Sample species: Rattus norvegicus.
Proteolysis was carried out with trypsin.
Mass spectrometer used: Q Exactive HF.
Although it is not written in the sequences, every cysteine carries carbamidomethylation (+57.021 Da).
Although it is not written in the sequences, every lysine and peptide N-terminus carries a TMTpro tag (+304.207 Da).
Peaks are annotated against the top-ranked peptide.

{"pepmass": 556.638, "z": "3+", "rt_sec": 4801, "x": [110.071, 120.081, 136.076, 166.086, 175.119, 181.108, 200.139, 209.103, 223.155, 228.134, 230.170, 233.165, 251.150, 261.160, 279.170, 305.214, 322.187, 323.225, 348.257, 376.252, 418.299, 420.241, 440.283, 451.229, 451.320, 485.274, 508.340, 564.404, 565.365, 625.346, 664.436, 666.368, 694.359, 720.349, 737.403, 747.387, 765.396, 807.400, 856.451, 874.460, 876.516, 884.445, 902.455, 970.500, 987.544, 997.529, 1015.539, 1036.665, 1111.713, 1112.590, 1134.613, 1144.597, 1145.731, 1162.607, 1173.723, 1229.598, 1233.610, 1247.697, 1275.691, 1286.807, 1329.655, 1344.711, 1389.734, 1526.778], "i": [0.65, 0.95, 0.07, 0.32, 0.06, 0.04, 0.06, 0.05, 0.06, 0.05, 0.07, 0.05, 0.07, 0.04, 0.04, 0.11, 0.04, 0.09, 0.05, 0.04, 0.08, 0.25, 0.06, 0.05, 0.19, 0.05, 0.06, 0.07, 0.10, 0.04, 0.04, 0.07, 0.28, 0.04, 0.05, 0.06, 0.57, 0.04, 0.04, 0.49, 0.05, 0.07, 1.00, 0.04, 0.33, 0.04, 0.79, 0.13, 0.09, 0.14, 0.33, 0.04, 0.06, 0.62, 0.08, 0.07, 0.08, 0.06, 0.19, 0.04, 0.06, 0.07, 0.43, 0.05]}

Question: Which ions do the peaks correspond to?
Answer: {"110.071": "imm(H)", "120.081": "imm(F)", "166.086": "y1", "181.108": "int(HA-CO)", "200.139": "int(LN-CO)", "209.103": "int(HA)", "223.155": "int(HL-CO)", "228.134": "int(LN)", "251.150": "int(HL)", "261.160": "y2-H2O", "279.170": "y2", "305.214": "whole tag", "322.187": "int(AHL)", "420.241": "b1", "666.368": "a3", "694.359": "b3", "737.403": "a4", "747.387": "b4-H2O", "765.396": "b4", "874.460": "a5", "884.445": "b5-H2O", "902.455": "b5", "987.544": "a6", "997.529": "b6-H2O", "1015.539": "b6", "1134.613": "a7", "1144.597": "b7-H2O", "1162.607": "b7", "1247.697": "a8", "1275.691": "b8", "1389.734": "b9"}

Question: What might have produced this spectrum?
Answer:
1. DHHAHLFLNIF 0.99

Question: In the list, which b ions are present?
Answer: b1, b3, b4, b5, b6, b7, b8 and b9.

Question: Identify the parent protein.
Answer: 4-aminobutyrate aminotransferase, mitochondrial (Abat, P50554), residues 482 to 492.